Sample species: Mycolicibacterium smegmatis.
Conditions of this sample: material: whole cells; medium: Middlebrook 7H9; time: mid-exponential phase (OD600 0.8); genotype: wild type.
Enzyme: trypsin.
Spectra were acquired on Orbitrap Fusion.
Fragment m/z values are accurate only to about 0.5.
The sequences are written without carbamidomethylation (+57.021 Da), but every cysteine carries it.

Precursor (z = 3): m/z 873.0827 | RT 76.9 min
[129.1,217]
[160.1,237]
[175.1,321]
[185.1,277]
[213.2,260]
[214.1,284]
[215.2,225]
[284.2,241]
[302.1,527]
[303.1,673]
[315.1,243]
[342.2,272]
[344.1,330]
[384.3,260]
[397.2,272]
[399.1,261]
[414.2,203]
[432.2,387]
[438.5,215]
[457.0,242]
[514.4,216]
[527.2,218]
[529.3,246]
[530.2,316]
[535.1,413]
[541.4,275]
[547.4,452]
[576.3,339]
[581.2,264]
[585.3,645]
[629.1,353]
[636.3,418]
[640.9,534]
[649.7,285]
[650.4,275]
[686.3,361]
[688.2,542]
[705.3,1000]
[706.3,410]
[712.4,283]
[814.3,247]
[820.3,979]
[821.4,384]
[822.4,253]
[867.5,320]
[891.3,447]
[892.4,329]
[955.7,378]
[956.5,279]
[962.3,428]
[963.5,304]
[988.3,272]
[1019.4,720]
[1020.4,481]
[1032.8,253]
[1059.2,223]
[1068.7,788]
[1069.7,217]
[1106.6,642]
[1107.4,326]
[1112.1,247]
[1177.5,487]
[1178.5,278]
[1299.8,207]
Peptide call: AEEQIRDLITEAAASGAADGTDEQR (prob. 99%)
Share of listed intensity explained: 60% | Backbone bonds with an ion: 15 of 24 | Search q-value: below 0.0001 | Protein's organism: Mycolicibacterium smegmatis
Assigned peaks:
[129.1,217] unknown
[160.1,237] unknown
[175.1,321] y1
[185.1,277] unknown
[213.2,260] unknown
[214.1,284] unknown
[215.2,225] unknown
[284.2,241] unknown
[302.1,527] a3
[303.1,673] y2
[315.1,243] unknown
[342.2,272] unknown
[344.1,330] unknown
[384.3,260] unknown
[397.2,272] unknown
[399.1,261] unknown
[414.2,203] y3-H2O
[432.2,387] y3
[438.5,215] unknown
[457.0,242] unknown
[514.4,216] unknown
[527.2,218] unknown
[529.3,246] y4-H2O
[530.2,316] unknown
[535.1,413] b9²⁺
[541.4,275] unknown
[547.4,452] y4
[576.3,339] unknown
[581.2,264] unknown
[585.3,645] b10²⁺
[629.1,353] unknown
[636.3,418] unknown
[640.9,534] unknown
[649.7,285] b11²⁺
[650.4,275] unknown
[686.3,361] unknown
[688.2,542] unknown
[705.3,1000] y6
[706.3,410] y6 M+1
[712.4,283] b13-NH3²⁺ or b13-H2O²⁺
[814.3,247] a7
[820.3,979] y7
[821.4,384] y7 M+1
[822.4,253] unknown
[867.5,320] parent-H2O³⁺
[891.3,447] y8
[892.4,329] y8 M+1
[955.7,378] b8
[956.5,279] b8 M+1
[962.3,428] y9
[963.5,304] y9 M+1
[988.3,272] unknown
[1019.4,720] y10
[1020.4,481] y10 M+1
[1032.8,253] unknown
[1059.2,223] unknown
[1068.7,788] b9
[1069.7,217] b9 M+1
[1106.6,642] y11
[1107.4,326] y11 M+1
[1112.1,247] unknown
[1177.5,487] y12
[1178.5,278] y12 M+1
[1299.8,207] unknown